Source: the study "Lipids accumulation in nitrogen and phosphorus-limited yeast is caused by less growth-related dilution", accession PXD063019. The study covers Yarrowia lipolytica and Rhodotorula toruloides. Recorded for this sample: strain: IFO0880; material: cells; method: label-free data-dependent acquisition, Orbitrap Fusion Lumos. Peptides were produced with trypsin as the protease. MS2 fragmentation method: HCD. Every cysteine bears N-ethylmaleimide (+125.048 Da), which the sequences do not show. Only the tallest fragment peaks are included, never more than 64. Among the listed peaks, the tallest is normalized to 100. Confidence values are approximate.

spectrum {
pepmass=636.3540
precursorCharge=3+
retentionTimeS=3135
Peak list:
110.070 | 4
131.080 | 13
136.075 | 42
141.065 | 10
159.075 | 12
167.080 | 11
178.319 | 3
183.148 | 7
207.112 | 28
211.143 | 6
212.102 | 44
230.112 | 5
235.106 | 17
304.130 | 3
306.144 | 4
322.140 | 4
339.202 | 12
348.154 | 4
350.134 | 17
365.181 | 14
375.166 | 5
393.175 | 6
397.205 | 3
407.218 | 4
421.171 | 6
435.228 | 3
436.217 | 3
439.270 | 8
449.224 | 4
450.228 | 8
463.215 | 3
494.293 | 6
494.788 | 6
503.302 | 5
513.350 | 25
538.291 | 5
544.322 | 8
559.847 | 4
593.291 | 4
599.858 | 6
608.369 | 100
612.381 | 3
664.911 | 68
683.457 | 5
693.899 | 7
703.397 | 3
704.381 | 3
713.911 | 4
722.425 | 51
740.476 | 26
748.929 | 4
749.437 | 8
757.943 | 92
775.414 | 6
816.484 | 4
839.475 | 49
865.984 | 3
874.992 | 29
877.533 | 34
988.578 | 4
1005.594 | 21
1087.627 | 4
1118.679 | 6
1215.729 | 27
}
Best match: ASAYADLPIQHGGIPLRK (confident, 99%)
Modified residues: none; Molecular formula: C86H139N25O24; Monoisotopic mass: 1906.0425 Da; Precursor mass error: -1.2 ppm; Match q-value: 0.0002
Marked peaks: 513.350 = y4 | 683.457 = y6 | 740.476 = y7 | 877.533 = y8 | 439.270 = y8++ | 1005.594 = y9 | 503.302 = y9++ | 1118.679 = y10 | 559.847 = y10++ | 1215.729 = y11 | 608.369 = y11++ | 664.911 = y12++ | 722.425 = y13++ | 757.943 = y14++ | 839.475 = y15++ | 874.992 = y16++ | 159.075 = b2 | 230.112 = b3 | 393.175 = b4 | 494.788 = y9-NH3++ | 599.858 = y11-NH3++ | 713.911 = y13-NH3++ | 749.437 = y14-NH3++ | 865.984 = y16-H2O++ | 141.065 = b2-H2O | 212.102 = b3-H2O | 375.166 = b4-H2O | 131.080 = a2 | 365.181 = a4 | 183.148 = internal-LP-CO | 207.112 = internal-AY-CO | 211.143 = internal-LP | 235.106 = internal-AY | 304.130 = internal-SAY-H2O | 306.144 = internal-AYA | 322.140 = internal-SAY | 339.202 = internal-PIQ | 350.134 = internal-YAD | 397.205 = internal-ADLP | 421.171 = internal-AYAD | 463.215 = internal-YADL | 110.070 = immonium H | 136.075 = immonium Y